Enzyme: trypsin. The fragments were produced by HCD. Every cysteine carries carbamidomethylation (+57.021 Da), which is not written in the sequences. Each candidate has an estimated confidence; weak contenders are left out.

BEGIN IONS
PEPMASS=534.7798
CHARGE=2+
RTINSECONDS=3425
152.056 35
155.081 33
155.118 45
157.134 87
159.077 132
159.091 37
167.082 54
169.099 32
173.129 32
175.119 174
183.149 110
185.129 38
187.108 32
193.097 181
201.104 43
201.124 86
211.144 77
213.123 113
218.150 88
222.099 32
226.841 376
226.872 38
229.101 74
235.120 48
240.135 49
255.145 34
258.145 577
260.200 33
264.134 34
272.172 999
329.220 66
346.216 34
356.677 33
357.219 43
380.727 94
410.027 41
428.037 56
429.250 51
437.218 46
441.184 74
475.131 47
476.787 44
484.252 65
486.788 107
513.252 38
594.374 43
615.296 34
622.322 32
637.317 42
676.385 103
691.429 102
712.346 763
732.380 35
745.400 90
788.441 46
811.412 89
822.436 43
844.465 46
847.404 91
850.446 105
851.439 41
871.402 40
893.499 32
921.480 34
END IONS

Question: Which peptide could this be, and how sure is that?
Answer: TGVVPMPDPR, 99%

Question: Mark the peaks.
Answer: y1 +R (175.119), y2 +P (272.172), y4 +PD (484.252), y5 +M (615.296), y6 +P (712.346), y6++ (356.677), y7 +V (811.412), b2 +TG (159.077), b3 +V (258.145), y2-NH3 (255.145), b3-H2O (240.135), int PM-CO (201.104), int PM (229.101), int PMPD (441.184)

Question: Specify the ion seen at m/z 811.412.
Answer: The m/z 811.412 peak is y7, meaning the last 7 residues (VPMPDPR), charge 1+.

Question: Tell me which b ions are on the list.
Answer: b2 and b3.